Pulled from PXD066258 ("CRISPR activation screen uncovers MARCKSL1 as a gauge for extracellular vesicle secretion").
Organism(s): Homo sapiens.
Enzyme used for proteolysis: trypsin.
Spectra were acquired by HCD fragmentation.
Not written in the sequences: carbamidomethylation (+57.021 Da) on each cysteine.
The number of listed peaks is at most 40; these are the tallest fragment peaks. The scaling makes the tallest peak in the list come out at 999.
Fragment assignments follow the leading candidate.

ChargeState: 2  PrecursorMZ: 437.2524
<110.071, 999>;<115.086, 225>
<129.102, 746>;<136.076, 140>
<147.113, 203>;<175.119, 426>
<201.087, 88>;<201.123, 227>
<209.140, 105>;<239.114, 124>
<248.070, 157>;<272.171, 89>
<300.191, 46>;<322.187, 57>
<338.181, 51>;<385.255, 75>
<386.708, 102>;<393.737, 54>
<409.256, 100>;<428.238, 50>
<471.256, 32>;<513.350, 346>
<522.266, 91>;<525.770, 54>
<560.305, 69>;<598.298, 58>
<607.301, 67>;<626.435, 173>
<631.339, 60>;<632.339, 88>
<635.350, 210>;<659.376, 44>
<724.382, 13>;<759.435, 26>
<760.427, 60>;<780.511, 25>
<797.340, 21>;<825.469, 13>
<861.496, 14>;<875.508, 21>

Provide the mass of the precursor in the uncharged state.
872.490 Da. Working: subtract the proton mass 1.00728 from the m/z, then multiply by 2.

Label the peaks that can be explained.
175.119 y1 +R, 272.171 y2 +P, 385.255 y3 +I, 513.350 y4 +K, 626.435 y5 +I, 393.737 y6++ +C, 248.070 b2 +SC

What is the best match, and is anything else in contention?
- SCIKIPR | 99%

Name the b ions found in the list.
b2.

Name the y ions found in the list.
y1, y2, y3, y4, y5 and y6.

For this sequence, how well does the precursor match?
The m/z should be 437.2524 in theory, so the error is 0.0 ppm.

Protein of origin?
Zinc finger FYVE domain-containing protein 16 (ZFYVE16, Q7Z3T8), residues 1254 to 1260.